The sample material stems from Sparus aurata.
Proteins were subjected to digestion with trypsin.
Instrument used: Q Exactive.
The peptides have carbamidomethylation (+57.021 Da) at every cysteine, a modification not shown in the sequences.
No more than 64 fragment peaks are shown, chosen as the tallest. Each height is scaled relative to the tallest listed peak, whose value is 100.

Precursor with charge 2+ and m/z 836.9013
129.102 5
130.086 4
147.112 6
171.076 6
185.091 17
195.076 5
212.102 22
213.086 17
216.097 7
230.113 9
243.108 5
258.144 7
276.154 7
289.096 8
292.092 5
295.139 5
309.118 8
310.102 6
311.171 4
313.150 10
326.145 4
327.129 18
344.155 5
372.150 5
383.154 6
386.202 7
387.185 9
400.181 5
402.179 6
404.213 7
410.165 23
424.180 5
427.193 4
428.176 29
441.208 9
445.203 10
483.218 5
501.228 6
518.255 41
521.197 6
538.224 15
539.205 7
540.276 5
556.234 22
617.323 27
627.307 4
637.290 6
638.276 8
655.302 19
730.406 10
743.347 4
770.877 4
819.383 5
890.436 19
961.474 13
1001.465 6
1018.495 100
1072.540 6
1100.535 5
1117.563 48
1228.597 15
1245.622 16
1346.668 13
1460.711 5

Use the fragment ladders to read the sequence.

The neutral mass of the precursor (m/z 836.9013, 2+) is 1671.788 Da.

Here is the y series, read from the C-terminus and starting from water plus a proton (19.018):
y1 147.112: +128.094 = K
y2 276.154: +129.042 = E
y3 404.213: +128.059 = Q
y4 518.255: +114.042 = N
y5 617.323: +99.068 = V
y6 730.406: +113.083 = L/I
y7 890.436: +160.030 = C(+57.02)
y8 961.474: +71.038 = A
y9 1018.495: +57.021 = G
y10 1117.563: +99.068 = V
y11 1245.622: +128.059 = Q
y12 1346.668: +101.046 = T
y13 1460.711: +114.043 = N
Final y -> MH+: 212.08 = a gap that fits D + P (order open)

Beginning at a proton (1.007), read the b ions from the N-terminus:
b2 213.086: +212.079 = a gap that fits D + P (order open)
b3 327.129: +114.043 = N
b4 428.176: +101.047 = T
b5 556.234: +128.058 = Q
b6 655.302: +99.068 = V

Together the steps give (212.079 Da)NTQVGACLVNQEK, with each open stretch written as its mass. I and L are not distinguished.

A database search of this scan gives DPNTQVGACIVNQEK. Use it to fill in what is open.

DP weighs 212.080, for the gap of 212.079.
Total: 1671.789 Da calculated, 1671.788 Da from the precursor.

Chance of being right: 99%
Marked peaks:
| m/z | ion |
|---|---|
| 129.102 | y1-H2O+ |
| 130.086 | y1-NH3+ |
| 147.112 | y1+ |
| 185.091 | a2+ |
| 195.076 | b2-H2O+ |
| 212.102 | internal-PN |
| 213.086 | b2+ |
| 216.097 | internal-NT |
| 230.113 | internal-TQ |
| 243.108 | internal-NQ |
| 258.144 | y2-H2O+ |
| 276.154 | y2+ |
| 289.096 | internal-GAC |
| 295.139 | internal-PNT-H2O |
| 309.118 | b3-H2O+ |
| 310.102 | b3-NH3+ |
| 313.150 | internal-PNT |
| 326.145 | internal-NTQ-H2O |
| 327.129 | b3+ |
| 344.155 | internal-NTQ |
| 372.150 | internal-NQE |
| 386.202 | y3-H2O+ |
| 387.185 | y3-NH3+ |
| 400.181 | a4+ |
| 402.179 | internal-GACI |
| 404.213 | y3+ |
| 410.165 | b4-H2O+ |
| 428.176 | b4+ |
| 441.208 | internal-PNTQ |
| 501.228 | y4-NH3+ |
| 518.255 | y4+ |
| 538.224 | b5-H2O+ |
| 539.205 | b5-NH3+ |
| 540.276 | internal-PNTQV |
| 556.234 | b5+ |
| 617.323 | y5+ |
| 627.307 | a6+ |
| 637.290 | b6-H2O+ |
| 638.276 | b6-NH3+ |
| 655.302 | b6+ |
| 730.406 | y6+ |
| 770.877 | y14-NH3++ |
| 890.436 | y7+ |
| 961.474 | y8+ |
| 1001.465 | y9-NH3+ |
| 1018.495 | y9+ |
| 1100.535 | y10-NH3+ |
| 1117.563 | y10+ |
| 1228.597 | y11-NH3+ |
| 1245.622 | y11+ |
| 1346.668 | y12+ |
| 1460.711 | y13+ |